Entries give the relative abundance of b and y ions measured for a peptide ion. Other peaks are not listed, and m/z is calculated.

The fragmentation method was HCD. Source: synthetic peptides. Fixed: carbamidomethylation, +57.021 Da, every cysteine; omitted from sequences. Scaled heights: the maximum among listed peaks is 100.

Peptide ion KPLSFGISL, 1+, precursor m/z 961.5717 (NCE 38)
219.1339 | 41 "y2"
226.1550 | 89 "b2"
339.2391 | 100 "b3"
426.2711 | 67 "b4"
573.3395 | 51 "b5"
630.3610 | 56 "b6"
743.4450 | 34 "b7"
830.4771 | 19 "b8"
833.4767 | 13 "y8"

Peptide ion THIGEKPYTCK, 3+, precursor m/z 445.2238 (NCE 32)
147.1128 | 19 "y1"
239.1139 | 100 "b2"
307.1435 | 35 "y2"
334.6573 | 46 "y5 2+"
352.1979 | 29 "b3"
382.2085 | 2 "b7 2+"
398.7047 | 8 "y6 2+"
408.1911 | 37 "y3"
463.7402 | 2 "b8 2+"
491.7368 | 22 "y8 2+"
538.2620 | 16 "b5"
548.2788 | 28 "y9 2+"
571.2545 | 31 "y4"
616.8082 | 2 "y10 2+"
666.3569 | 5 "b6"
668.3073 | 73 "y5"
796.4022 | 5 "y6"
925.4448 | 2 "y7"
982.4662 | 8 "y8"

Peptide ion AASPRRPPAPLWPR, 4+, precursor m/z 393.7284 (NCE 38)
136.5895 | 6 "y2 2+"
143.0815 | 16 "b2"
175.1190 | 100 "y1"
230.1135 | 3 "b3"
272.1717 | 96 "y2"
334.6976 | 6 "y5 2+"
417.2407 | 19 "b8 2+"
448.2667 | 3 "y11 3+"
452.7592 | 63 "b9 2+"
458.2510 | 39 "y3"
467.2689 | 4 "y8 2+"
477.2773 | 11 "y12 3+"
500.9564 | 10 "y13 3+"
501.2856 | 29 "b10 2+"
557.8276 | 10 "b11 2+"
571.3351 | 16 "y4"
639.3685 | 5 "b6"
668.3879 | 27 "y5"
739.4250 | 5 "y6"
836.4777 | 4 "y7"
933.5305 | 8 "y8"

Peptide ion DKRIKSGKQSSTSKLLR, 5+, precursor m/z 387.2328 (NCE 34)
175.1190 | 69 "y1"
200.6188 | 4 "b3 2+"
201.1472 | 7 "y3 2+"
244.1292 | 2 "b2"
257.1608 | 1 "b4 2+"
265.1947 | 4 "y4 2+"
288.2030 | 92 "y2"
305.1908 | 12 "b8 3+"
308.7107 | 11 "y5 2+"
321.2083 | 10 "b5 2+"
347.8770 | 9 "b9 3+"
359.2345 | 11 "y6 2+"
364.7243 | 2 "b6 2+"
376.8876 | 2 "b10 3+"
393.2350 | 5 "b7 2+"
400.2303 | 16 "b3"
401.2871 | 100 "y3"
402.2385 | 8 "y11 3+"
402.7505 | 12 "y7 2+"
431.2491 | 5 "y12 3+"
446.2665 | 23 "y8 2+"
457.2825 | 28 "b8 2+"
510.2958 | 2 "y9 2+"
513.3143 | 4 "b4"
521.3118 | 2 "b9 2+"
529.3820 | 15 "y4"
564.8278 | 3 "b10 2+"
608.3439 | 4 "b11 2+"
616.4141 | 17 "y5"
641.4093 | 3 "b5"
658.8677 | 3 "b12 2+"
702.3837 | 3 "b13 2+"
717.4617 | 5 "y6"
785.4628 | 3 "b7"
804.4938 | 3 "y7"
913.5578 | 1 "b8"